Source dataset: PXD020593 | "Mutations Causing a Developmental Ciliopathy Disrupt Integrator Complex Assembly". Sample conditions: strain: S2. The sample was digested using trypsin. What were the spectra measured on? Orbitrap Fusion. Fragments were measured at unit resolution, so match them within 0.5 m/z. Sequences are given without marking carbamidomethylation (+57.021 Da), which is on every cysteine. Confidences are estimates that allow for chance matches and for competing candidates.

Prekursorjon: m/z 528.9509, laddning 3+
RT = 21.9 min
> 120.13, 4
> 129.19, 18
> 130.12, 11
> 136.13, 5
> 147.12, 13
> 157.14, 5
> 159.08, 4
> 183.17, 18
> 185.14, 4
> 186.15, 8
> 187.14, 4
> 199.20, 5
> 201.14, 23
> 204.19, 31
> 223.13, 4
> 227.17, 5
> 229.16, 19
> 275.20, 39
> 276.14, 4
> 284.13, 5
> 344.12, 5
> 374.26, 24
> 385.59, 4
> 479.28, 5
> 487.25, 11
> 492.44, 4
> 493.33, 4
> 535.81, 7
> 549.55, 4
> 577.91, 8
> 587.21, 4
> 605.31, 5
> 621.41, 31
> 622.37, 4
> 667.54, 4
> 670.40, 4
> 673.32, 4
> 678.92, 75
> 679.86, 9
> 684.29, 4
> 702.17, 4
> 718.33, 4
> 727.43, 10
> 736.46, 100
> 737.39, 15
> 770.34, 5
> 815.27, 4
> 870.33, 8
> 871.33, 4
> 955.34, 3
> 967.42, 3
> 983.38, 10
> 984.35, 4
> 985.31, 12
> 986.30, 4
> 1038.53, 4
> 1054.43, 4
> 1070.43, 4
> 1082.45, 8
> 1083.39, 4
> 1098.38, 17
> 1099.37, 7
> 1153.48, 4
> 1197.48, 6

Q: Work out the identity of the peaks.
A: y(1) = 147.12, y(2) = 204.19, y(3) = 275.20, y(4) = 374.26, y(5) = 487.25, y(6) = 673.32, y(10)(2+) = 577.91, y(11)(2+) = 621.41, y(12)(2+) = 678.92, y(13)(2+) = 736.46, b(2) = 229.16, b(3) = 344.12, b(7) = 815.27, y(2)-18 = 186.15, y(13)-18(2+) = 727.43, a(2) = 201.14, y(1)-18 or y(3)-18(2+) = 129.19, imm. W = 159.08

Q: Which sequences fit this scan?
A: LDDSVREPWIVAGK
Reliability: 99%